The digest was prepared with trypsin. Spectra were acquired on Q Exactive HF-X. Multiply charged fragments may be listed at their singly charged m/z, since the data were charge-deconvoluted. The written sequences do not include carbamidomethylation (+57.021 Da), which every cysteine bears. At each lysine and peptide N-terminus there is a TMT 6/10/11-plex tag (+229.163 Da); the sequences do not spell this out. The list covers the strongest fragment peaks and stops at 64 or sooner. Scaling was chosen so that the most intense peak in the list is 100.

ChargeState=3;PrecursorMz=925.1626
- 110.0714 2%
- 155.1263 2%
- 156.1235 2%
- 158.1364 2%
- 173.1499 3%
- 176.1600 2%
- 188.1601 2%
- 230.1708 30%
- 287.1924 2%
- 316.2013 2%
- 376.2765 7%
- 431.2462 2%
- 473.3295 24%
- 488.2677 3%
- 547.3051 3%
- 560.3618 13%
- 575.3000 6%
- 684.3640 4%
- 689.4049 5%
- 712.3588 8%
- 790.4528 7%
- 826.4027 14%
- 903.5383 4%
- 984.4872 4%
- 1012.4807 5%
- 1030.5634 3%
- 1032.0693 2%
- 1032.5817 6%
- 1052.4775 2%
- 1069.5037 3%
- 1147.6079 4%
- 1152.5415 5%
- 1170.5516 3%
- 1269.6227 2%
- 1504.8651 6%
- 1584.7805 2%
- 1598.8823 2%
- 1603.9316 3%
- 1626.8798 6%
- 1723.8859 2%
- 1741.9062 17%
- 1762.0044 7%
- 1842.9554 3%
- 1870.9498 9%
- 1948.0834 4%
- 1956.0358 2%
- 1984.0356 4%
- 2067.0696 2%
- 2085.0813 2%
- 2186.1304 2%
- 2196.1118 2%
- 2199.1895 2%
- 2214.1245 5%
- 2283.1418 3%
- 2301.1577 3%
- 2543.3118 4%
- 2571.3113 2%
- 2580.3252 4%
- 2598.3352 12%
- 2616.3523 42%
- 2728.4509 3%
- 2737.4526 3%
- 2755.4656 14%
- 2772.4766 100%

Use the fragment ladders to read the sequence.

A neutral mass of 2772.466 Da follows from the precursor at m/z 925.1626 with charge 3+.

y ladder from the C-terminus, baseline water + proton = 19.018:
y1 376.2765: +357.2587 = K(+229.16)
y2 473.3295: +97.0530 = P
y3 560.3618: +87.0323 = S
y4 689.4049: +129.0431 = E
y5 790.4528: +101.0479 = T
y6 903.5383: +113.0855 = L/I
y7 1032.5817: +129.0434 = E
y8 1147.6079: +115.0262 = D
y9 1504.8651: +357.2572 = K(+229.16)
y10 1603.9316: +99.0665 = V
y12 1762.0044: +158.0728 = maybe A + S, or G + T; order not shown
y13 1948.0834: +186.0790 = W
y15 2199.1895: +251.1061 = maybe H + N; order not shown
End of the y ladder to MH+: 574.28 = a gap that this step does not resolve

b series, read from the N-terminus, starting from a proton (1.007):
b1 287.1924: +286.1851 = G with the terminal +229.16
b3 431.2462: +144.0538 = maybe G + S; order not shown
b4 488.2677: +57.0215 = G
b5 575.3000: +87.0323 = S
b6 712.3588: +137.0588 = H
b7 826.4027: +114.0439 = N
b8 1012.4807: +186.0780 = W
b9 1069.5037: +57.0230 = G
b10 1170.5516: +101.0479 = T
b11 1269.6227: +99.0711 = V
b12 1626.8798: +357.2571 = K(+229.16)
b13 1741.9062: +115.0264 = D
b14 1870.9498: +129.0436 = E
b15 1984.0356: +113.0858 = L/I
b16 2085.0813: +101.0457 = T
b17 2214.1245: +129.0432 = E
b18 2301.1577: +87.0332 = S
From the end of the b ladder to the whole peptide (MH+, less water): 454.30 = maybe K(+229.16) + P; order not shown

So far the sequence reads G(144.0538 Da)GSHNWGTVKDELTESPK, with masses in place of the unread parts. Read L as L or I.

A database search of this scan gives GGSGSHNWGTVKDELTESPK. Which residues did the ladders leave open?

GS accounts for the 144.0538 gap (calc. 144.053).
Calculated mass 2772.465 Da; observed 2772.466 Da.

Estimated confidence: 99%
What each peak is: 110.0714 immonium H; 230.1708 whole tag; 287.1924 b(1)+; 376.2765 y(1)+; 431.2462 b(3)+; 473.3295 y(2)+; 488.2677 b(4)+; 547.3051 a(5)+; 560.3618 y(3)+; 575.3000 b(5)+; 684.3640 a(6)+; 689.4049 y(4)+; 712.3588 b(6)+; 790.4528 y(5)+; 826.4027 b(7)+; 903.5383 y(6)+; 984.4872 a(8)+; 1012.4807 b(8)+; 1032.5817 y(7)+; 1052.4775 b(9)-NH3+; 1069.5037 b(9)+; 1147.6079 y(8)+; 1152.5415 b(10)-H2O+; 1170.5516 b(10)+; 1269.6227 b(11)+; 1504.8651 y(9)+; 1598.8823 a(12)+; 1603.9316 y(10)+; 1626.8798 b(12)+; 1723.8859 b(13)-H2O+; 1741.9062 b(13)+; 1762.0044 y(12)+; 1842.9554 a(14)+; 1870.9498 b(14)+; 1948.0834 y(13)+; 1956.0358 a(15)+; 1984.0356 b(15)+; 2067.0696 b(16)-H2O+; 2085.0813 b(16)+; 2186.1304 a(17)+; 2196.1118 b(17)-H2O+; 2199.1895 y(15)+; 2214.1245 b(17)+; 2283.1418 b(18)-H2O+; 2301.1577 b(18)+